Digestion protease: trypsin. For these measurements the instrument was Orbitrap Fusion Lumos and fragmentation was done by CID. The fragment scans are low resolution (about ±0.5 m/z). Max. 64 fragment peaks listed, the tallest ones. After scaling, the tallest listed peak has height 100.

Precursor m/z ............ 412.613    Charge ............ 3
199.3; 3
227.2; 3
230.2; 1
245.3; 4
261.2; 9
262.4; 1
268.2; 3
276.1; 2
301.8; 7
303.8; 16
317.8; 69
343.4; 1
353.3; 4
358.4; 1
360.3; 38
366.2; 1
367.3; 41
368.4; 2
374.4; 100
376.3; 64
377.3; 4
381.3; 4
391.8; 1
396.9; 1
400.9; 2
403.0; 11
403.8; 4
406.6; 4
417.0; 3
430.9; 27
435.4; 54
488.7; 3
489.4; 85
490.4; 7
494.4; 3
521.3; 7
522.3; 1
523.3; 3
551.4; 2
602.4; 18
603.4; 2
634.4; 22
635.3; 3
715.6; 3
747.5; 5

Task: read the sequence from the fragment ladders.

Precursor: m/z 412.613; charge: 3+; neutral mass: 1234.817 Da.

Here is the y series, read from the C-terminus and starting from water plus a proton (19.018):
y1 376.3: +357.3 = K(+229.16)
y2 489.4: +113.1 = L/I
y3 602.4: +113.0 = L/I
y4 715.6: +113.2 = L/I
From the final y ion to the full peptide (MH+): 520.2 = maybe C(+57.02) + M, or Q + Y, after taking off the terminal +229.16; order not shown

b ladder, read from the N-terminal end, beginning with a proton (1.007):
b1 367.3: +366.3 = H with the terminal +229.16
b3 521.3: +154.0 = maybe G + P; order not shown
b4 634.4: +113.1 = L/I
b5 747.5: +113.1 = L/I
From the final b ion to the full peptide (MH+, water subtracted): 470.3 = maybe K(+229.16) + L/I; order not shown

Sequence with mass gaps: [+229.1629]-H<154.0>LLLK[+229.1629]. L = Leu or Ile.

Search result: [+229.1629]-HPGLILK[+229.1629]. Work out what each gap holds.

The gap of 154.0 is PG, calculated 154.074.
Total: 1234.817 Da calculated, 1234.817 Da from the precursor.

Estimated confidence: very high, 99%
Peak labels: 374.4: b5++; 489.4: y2; 317.8: b4++; 376.3: y1; 435.4: y6++; 367.3: b1; 430.9: b6++; 634.4: b4; 602.4: y3; 261.2: b3++; 490.4: y2 M+1; 521.3: b3; 301.8: y3++; 747.5: b5; 245.3: y2++; 377.3: y1 M+1; 635.3: b4 M+1; 715.6: y4; 603.4: y3 M+1; 368.4: b1 M+1; 522.3: b3 M+1